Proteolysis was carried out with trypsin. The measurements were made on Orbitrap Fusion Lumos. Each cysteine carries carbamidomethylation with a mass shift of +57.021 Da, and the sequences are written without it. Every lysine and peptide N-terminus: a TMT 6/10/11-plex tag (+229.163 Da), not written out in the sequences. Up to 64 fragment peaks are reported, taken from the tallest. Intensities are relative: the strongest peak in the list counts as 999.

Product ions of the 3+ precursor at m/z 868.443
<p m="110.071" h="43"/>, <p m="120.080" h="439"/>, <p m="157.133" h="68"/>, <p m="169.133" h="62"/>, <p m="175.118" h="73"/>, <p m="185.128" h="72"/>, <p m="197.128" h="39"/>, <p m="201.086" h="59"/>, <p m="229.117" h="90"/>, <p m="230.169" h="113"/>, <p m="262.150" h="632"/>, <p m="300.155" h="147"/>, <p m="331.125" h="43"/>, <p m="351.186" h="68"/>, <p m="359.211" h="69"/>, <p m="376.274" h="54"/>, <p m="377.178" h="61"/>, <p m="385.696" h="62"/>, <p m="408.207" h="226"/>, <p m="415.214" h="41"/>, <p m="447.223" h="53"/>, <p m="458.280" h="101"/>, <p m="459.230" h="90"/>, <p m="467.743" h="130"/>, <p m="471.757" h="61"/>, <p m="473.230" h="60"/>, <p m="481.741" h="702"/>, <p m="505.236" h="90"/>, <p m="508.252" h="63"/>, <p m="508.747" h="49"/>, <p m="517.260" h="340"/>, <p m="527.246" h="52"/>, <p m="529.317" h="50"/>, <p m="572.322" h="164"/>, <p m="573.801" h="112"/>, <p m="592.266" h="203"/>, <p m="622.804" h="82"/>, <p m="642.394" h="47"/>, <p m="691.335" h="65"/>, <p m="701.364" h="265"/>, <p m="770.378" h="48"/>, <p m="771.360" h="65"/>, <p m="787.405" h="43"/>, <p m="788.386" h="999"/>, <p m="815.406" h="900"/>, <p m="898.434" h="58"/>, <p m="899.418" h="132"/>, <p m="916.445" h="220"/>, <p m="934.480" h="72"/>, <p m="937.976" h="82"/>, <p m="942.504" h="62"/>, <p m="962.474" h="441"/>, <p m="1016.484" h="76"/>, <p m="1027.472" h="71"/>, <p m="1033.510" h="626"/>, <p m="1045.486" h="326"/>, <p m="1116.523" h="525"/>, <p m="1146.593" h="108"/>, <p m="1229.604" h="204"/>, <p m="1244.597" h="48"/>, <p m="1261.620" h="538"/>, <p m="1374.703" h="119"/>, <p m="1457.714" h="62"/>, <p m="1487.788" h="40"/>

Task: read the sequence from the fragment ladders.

With a charge of 3+, the precursor at m/z 868.443 amounts to 2602.307 Da as a neutral molecule.

With water plus a proton (19.018) as the starting point, the y ladder from the C-terminus reads:
y1 175.118: +156.100 = R
y2 262.150: +87.032 = S
y3 377.178: +115.028 = D
y ion 505.236: +128.058 = a gap (could be Q, or A + G, in either order)
y ion 592.266: +87.030 = S
y ion 691.335: +99.069 = V
y ion 788.386: +97.051 = P
y ion 916.445: +128.059 = Q
y ion 1045.486: +129.041 = E
y ion 1116.523: +71.037 = A
y ion 1229.604: +113.081 = L/I
y ion 1457.714: +228.110 = a gap (could be D + L/I, or E + V, or M + P, in either order)
Last y ion to MH+: 1145.60 = an unresolved gap

b series, N-terminal end first, starting from the mass of a proton (1.007):
b1 359.211: +358.204 = E with the terminal +229.16
b2 458.280: +99.069 = V
b3 572.322: +114.042 = N
b4 701.364: +129.042 = E
b5 815.406: +114.042 = N
b6 962.474: +147.068 = F
b7 1033.510: +71.036 = A
b8 1146.593: +113.083 = L/I
b9 1261.620: +115.027 = D
b10 1374.703: +113.083 = L/I
b11 1487.788: +113.085 = L/I

The steps fix EVNENFALDLLAEQPVS[128.058]DSR, where a mass stands for residues that they leave open. L = Leu or Ile.

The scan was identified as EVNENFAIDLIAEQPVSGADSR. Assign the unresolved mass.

- GA: calculated 128.059, observed 128.058
The whole peptide comes to 2602.308 Da, against 2602.307 measured.

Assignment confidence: 99%
Marked peaks:
* 120.080 = immonium F
* 157.133 = internal AI-CO
* 169.133 = internal PV-CO
* 175.118 = y1
* 185.128 = internal AI
* 197.128 = internal PV
* 201.086 = internal AE
* 229.117 = internal ID
* 230.169 = whole tag
* 262.150 = y2
* 300.155 = internal AID
* 331.125 = internal SGAD
* 359.211 = b1
* 377.178 = y3
* 385.696 = y8-H2O(2+)
* 447.223 = internal FAID
* 458.280 = b2
* 505.236 = y5
* 527.246 = internal PVSGAD
* 572.322 = b3
* 592.266 = y6
* 691.335 = y7
* 701.364 = b4
* 770.378 = y8-H2O
* 771.360 = y8-NH3
* 788.386 = y8
* 815.406 = b5
* 898.434 = y9-H2O
* 899.418 = y9-NH3
* 916.445 = y9
* 934.480 = a6
* 962.474 = b6
* 1027.472 = y10-H2O
* 1033.510 = b7
* 1045.486 = y10
* 1116.523 = y11
* 1146.593 = b8
* 1229.604 = y12
* 1244.597 = b9-NH3
* 1261.620 = b9
* 1374.703 = b10
* 1457.714 = y14
* 1487.788 = b11